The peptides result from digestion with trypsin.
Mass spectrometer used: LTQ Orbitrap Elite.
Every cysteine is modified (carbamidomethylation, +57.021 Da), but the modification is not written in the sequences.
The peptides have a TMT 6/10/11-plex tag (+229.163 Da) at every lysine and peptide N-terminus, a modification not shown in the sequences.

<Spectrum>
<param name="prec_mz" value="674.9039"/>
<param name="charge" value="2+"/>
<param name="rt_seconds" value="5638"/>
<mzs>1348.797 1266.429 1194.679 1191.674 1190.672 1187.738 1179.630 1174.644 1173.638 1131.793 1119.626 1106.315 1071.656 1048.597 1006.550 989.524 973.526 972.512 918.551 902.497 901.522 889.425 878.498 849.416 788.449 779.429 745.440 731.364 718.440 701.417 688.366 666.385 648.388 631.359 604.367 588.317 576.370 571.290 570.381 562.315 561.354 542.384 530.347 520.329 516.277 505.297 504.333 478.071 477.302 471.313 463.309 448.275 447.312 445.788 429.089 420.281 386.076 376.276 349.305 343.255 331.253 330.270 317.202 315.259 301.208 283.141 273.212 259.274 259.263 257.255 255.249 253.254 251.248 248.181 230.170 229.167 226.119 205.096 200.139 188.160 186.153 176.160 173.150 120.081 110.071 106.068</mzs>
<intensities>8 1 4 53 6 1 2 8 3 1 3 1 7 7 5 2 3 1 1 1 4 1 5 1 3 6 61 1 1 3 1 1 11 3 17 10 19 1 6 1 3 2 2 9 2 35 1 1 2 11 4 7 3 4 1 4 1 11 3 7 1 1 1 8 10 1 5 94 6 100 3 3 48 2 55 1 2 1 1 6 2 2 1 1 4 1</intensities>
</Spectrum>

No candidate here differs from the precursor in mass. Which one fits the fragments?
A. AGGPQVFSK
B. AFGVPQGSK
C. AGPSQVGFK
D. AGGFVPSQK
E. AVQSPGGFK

Answer: B (AFGVPQGSK). Match counts for b and y ions: 5 for A, 13 for B, 4 for C, 6 for D and 4 for E.

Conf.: 99%
Peak assignments: 120.081 is imm F, 230.170 is whole tag, 273.212 is a1, 283.141 is internal-PQG, 301.208 is b1, 376.276 is y1, 420.281 is a2, 448.275 is b2, 463.309 is y2, 477.302 is a3, 505.297 is b3, 520.329 is y3, 576.370 is a4, 604.367 is b4, 631.359 is y4-NH3, 648.388 is y4, 666.385 is prec-NH3²⁺, 701.417 is b5, 745.440 is y5, 901.522 is y7, 973.526 is b8, 1048.597 is y8, 1348.797 is prec